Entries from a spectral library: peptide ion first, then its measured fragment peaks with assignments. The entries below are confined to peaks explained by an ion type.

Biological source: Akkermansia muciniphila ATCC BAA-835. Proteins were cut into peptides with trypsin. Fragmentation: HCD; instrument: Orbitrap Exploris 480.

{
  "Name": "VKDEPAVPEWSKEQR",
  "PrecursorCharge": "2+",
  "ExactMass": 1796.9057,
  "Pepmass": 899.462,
  "ms2": [[169.10,3,"PA internal"],[175.12,5,"y1"],[228.17,5,"b2"],[268.16,3,"PAV internal"],[303.18,9,"y2"],[343.20,6,"b3"],[355.16,2,"KDE-H2O internal"],[373.17,4,"KDE internal"],[413.17,5,"DEPA internal"],[444.24,3,"a4"],[454.23,4,"b4-H2O"],[472.24,15,"b4"],[530.27,5,"y8++"],[579.80,2,"y9++"],[622.32,2,"b6-H2O"],[640.33,8,"b6"],[647.35,3,"y5"],[711.40,7,"a7"],[719.36,4,"y12-H2O++"],[721.38,2,"b7-H2O"],[722.37,2,"b7-NH3"],[728.37,6,"y12++"],[739.40,31,"b7"],[785.88,7,"y13++"],[833.42,5,"y6"],[849.93,8,"y14++"],[890.45,8,"precursor-H2O++"],[890.94,8,"precursor-NH3++"],[965.50,2,"b9"],[1042.49,3,"y8-NH3"],[1059.52,100,"y8"],[1158.58,9,"y9"],[1229.63,5,"y10"],[1326.68,50,"y11"],[1570.75,10,"y13"]]
}
Certainty: 0.99